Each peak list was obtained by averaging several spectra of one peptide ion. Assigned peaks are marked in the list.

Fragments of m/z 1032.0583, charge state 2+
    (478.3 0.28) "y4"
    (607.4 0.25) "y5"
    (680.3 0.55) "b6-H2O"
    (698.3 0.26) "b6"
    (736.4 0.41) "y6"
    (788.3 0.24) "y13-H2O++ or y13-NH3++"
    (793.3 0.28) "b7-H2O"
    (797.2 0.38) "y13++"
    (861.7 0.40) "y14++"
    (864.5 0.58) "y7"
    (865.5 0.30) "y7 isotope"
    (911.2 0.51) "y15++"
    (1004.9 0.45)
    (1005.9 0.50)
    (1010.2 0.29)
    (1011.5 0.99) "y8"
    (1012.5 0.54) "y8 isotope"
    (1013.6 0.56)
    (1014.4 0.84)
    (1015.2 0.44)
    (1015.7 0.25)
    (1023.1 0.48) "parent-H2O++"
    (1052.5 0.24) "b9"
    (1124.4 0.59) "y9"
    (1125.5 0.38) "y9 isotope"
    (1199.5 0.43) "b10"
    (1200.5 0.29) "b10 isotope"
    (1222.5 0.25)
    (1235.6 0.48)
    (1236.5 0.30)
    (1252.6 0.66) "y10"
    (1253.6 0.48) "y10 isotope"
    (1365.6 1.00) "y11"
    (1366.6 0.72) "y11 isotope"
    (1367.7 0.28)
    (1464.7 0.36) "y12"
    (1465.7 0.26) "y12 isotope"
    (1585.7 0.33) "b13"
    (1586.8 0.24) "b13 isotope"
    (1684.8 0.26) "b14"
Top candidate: EIVEQVIQLFKEEVMTK
Confidence in the match: 0.99
PTMs: none
Molecular formula: C93H155N21O29S
Matched intensity: 73%

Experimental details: organism=Rattus norvegicus. Acquired with CID fragmentation. Fragment m/z values are accurate only to about 0.5.